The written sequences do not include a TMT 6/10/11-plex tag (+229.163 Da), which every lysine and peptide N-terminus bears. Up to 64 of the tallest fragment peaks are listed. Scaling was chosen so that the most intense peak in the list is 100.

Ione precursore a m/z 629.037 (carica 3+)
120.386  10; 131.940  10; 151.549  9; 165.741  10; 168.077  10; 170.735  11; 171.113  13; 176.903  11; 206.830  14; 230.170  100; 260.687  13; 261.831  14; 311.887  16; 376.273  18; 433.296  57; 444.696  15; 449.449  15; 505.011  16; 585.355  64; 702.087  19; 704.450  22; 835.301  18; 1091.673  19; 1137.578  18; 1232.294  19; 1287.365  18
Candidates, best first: {"LGANVGSAQGPTGLGK": "strong, 90%"}
PTMs: only the fixed ones
Calculated monoisotopic mass: 1884.0835 Da
Explained intensity: 47%
Bond coverage: 4 of 15
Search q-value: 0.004
Organism: Arabidopsis thaliana
Observed mass: 1884.089 Da
Residues whose order the peaks leave open: L1-N4, V5-P11, T12-L14
Peak labels:
ion	m/z
whole tag	230.170
y1	376.273
y2	433.296
b4	585.355
y5	704.450

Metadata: Species: Arabidopsis thaliana. Thylakoid membrane proteins digested, TMT 6-plex labelled, mid-pH RPLC fractionated (24 concatenated fractions, 12 combined for Fe3+-NTA IMAC phosphopeptide enrichment); nanoLC (100 cm C18, 240 min gradient) Q Exactive HCD data-dependent acquisition. Experimental condition: material: leaf thylakoid membrane; extract: phosphopeptides (Fe3+-NTA IMAC enrichment); fraction: 03. Enzyme used for proteolysis: trypsin. Instrument used: Q Exactive.